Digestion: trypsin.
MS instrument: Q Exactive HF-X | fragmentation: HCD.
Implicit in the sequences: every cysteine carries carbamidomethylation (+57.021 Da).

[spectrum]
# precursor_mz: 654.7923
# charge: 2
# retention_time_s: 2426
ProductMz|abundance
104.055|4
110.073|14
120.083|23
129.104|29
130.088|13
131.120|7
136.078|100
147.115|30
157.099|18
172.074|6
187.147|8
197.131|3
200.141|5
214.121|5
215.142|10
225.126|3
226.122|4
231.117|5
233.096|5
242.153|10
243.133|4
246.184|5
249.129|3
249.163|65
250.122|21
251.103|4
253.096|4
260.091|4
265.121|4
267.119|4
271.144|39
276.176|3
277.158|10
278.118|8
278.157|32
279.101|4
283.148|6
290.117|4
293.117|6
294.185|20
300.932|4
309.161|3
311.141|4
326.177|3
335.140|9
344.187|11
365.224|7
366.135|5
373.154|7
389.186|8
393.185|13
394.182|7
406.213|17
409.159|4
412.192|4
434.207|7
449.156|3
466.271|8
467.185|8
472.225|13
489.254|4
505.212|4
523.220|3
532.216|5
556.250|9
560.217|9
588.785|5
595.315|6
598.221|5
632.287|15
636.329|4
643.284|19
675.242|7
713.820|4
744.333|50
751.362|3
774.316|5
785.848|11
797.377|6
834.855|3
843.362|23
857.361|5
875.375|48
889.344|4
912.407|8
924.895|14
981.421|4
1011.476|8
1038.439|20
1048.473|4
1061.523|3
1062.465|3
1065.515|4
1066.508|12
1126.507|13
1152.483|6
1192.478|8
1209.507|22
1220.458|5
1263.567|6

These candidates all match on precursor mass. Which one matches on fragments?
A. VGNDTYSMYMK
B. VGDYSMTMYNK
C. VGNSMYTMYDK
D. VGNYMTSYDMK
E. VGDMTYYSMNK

D: VGNYMTSYDMK. The number of matched b and y ions is 7 for A, 5 for B, 7 for C, 13 for D and 4 for E.

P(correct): 99%
Peaks accounted for:
104.06 → imm. M
129.10 → a2
130.09 → y1-NH3
136.08 → imm. Y
147.12 → y1
157.10 → b2
172.07 → int(GN)
233.10 → int(MT)
250.12 → int(NY-CO)
271.14 → b3
278.12 → int(NY)
278.16 → y2
279.10 → int(YD)
335.14 → int(GNY)
366.14 → int(SYD)
393.19 → y3
406.21 → a4
409.16 → int(NYM)
434.21 → b4
467.19 → int(TSYD)
556.25 → y4
643.28 → y5
744.33 → y6
857.36 → y7-H2O
875.38 → y7
1038.44 → y8
1152.48 → y9
1192.48 → y10-NH3
1209.51 → y10